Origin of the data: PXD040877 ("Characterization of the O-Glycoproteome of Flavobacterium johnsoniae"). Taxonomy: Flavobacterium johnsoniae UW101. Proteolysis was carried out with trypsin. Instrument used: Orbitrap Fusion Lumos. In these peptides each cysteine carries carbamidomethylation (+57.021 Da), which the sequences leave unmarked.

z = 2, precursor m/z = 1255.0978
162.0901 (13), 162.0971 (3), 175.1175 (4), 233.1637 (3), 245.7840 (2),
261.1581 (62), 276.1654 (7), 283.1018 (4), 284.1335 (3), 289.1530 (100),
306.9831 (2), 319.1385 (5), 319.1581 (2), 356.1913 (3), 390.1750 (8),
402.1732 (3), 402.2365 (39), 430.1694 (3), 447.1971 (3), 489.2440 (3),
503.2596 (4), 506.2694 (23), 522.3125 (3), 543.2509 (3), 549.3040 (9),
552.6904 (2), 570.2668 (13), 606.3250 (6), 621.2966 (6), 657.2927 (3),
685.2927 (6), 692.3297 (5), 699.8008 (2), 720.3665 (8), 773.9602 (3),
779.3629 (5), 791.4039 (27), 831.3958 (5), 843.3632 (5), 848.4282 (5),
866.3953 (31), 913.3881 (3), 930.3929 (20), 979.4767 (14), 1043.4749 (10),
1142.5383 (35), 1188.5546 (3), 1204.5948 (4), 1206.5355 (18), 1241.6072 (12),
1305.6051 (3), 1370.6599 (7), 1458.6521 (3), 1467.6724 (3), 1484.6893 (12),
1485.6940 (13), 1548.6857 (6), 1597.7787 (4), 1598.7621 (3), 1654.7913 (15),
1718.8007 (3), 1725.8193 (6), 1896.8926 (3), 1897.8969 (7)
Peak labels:
m/z 175.1175: y1 +R
m/z 276.1654: y2 +T
m/z 570.2668: y4 +FM[Oxidation]
m/z 685.2927: y5 +D
m/z 843.3632: y7 +SA
m/z 930.3929: y8 +S
m/z 1043.4749: y9 +I
m/z 1206.5355: y10 +Y
m/z 1305.6051: y11 +V
m/z 1548.6857: y13 +NE
m/z 831.3958: y14^2 +L
m/z 1718.8007: y15 +G
m/z 289.1530: b2 +[Delta:H(2)C(2)]-VY
m/z 402.2365: b3 +I
m/z 549.3040: b4 +F
m/z 606.3250: b5 +G
m/z 720.3665: b6 +N
m/z 791.4039: b7 +A
m/z 848.4282: b8 +G
m/z 1204.5948: b11 +LNE
m/z 506.2694: y4-CH4SO
m/z 621.2966: y5-CH4SO
m/z 692.3297: y6-CH4SO
m/z 779.3629: y7-CH4SO
m/z 866.3953: y8-CH4SO
m/z 979.4767: y9-CH4SO
m/z 1142.5383: y10-CH4SO
m/z 1241.6072: y11-CH4SO
m/z 1484.6893: y13-CH4SO
m/z 1597.7787: y14-CH4SO
m/z 1654.7913: y15-CH4SO
m/z 1896.8926: y18-CH4SO
m/z 261.1581: a2
m/z 319.1385: internal FGN
m/z 356.1913: internal NAGL
m/z 390.1750: internal FGNA
m/z 1485.6940: y13-CH4SO iso1
m/z 1897.8969: y18-CH4SO iso1
Possible identities:
1) [Delta:H(2)C(2)]-VYIFGNAGLNEVYISSADFM[Oxidation]TR, probability 90%
Mods: an acetaldehyde adduct on the N-terminus and oxidation on M20
Calculated mass: 2508.1995 Da
Precursor error: -7.4 ppm
Matched intensity: 86%
Backbone bonds with an ion: 17 of 21
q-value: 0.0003
Protein match: Polyphosphate kinase (ppk, A5FB84)
Taxon: Flavobacterium johnsoniae
Neutral mass: 2508.181 Da
Order not fixed by the main ion series: V1-Y2, N10-E11, S16-A17, F19-M20